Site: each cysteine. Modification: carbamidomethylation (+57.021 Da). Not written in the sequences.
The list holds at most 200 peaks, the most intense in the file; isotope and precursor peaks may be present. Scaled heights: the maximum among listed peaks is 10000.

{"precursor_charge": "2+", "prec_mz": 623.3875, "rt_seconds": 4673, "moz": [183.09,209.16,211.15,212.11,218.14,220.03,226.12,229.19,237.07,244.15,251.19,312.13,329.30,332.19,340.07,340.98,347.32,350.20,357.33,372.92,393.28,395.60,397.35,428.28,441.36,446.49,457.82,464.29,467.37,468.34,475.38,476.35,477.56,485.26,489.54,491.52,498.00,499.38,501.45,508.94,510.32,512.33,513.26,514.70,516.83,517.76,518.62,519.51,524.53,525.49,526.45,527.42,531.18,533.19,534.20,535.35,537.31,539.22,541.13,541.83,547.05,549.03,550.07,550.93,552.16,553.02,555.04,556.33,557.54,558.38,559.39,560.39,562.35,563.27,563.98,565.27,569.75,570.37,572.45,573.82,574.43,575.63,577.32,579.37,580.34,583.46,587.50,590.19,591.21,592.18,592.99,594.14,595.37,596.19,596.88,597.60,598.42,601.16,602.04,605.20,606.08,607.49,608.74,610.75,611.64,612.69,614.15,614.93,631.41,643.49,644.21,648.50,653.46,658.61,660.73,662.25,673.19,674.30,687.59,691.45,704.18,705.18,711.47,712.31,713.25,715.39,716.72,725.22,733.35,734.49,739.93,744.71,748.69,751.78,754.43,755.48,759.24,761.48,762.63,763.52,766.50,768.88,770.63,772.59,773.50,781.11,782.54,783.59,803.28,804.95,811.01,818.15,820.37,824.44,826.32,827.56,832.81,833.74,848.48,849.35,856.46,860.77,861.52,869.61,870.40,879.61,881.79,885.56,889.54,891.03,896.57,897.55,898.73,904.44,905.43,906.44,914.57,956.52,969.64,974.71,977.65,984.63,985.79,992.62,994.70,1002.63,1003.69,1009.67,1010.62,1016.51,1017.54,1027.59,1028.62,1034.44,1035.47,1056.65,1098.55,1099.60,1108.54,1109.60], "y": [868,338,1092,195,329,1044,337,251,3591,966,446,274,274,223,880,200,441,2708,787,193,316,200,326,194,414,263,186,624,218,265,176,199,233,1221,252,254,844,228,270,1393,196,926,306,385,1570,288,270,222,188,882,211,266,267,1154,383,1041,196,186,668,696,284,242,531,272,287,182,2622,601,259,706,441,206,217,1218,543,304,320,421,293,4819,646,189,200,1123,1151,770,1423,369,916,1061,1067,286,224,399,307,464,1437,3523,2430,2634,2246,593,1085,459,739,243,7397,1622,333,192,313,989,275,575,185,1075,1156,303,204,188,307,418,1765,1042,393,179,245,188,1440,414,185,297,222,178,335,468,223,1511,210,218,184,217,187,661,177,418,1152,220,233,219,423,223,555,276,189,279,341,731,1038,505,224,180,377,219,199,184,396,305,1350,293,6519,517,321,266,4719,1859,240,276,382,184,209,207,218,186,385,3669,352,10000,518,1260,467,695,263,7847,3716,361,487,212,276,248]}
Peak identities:
| m/z | ion |
|---|---|
| 244.15 | y2 +PK |
| 357.33 | y3 +L |
| 485.26 | y4 +Q |
| 598.42 | y5 +L |
| 711.47 | y6 +L |
| 782.54 | y7 +A |
| 896.57 | y8 +N |
| 1009.67 | y9 +I |
| 573.82 | y10++ +H |
| 237.07 | b2 +VH |
| 350.20 | b3 +I |
| 464.29 | b4 +N |
| 535.35 | b5 +A |
| 648.50 | b6 +L |
| 761.48 | b7 +L |
| 889.54 | b8 +Q |
| 1002.63 | b9 +L |
| 332.19 | b3-H2O |
| 631.41 | b6-NH3 |
| 984.63 | b9-H2O |
| 209.16 | a2 |
| 614.15 | p-H2O++ |
| 712.31 | y6 isotope |
| 762.63 | b7 isotope |
| 783.59 | y7 isotope |
| 897.55 | y8 isotope |
| 1003.69 | b9 isotope |
| 1010.62 | y9 isotope |
Candidate: VHINALLQLPK
Certainty: 0.99
Modified residues: none | Bonds covered: 9 of 10 | Precursor neutral mass: 1244.760 Da

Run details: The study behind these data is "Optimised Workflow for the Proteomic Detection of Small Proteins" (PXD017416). Sample species: Bacillus subtilis subsp. subtilis str. 168. The sample: strain: 168 trp+; material: cells; extract: Lys-C digest; method: LTQ Orbitrap Elite, CID. Acquired with CID fragmentation. MS2 resolution: low (0.5 m/z tolerance).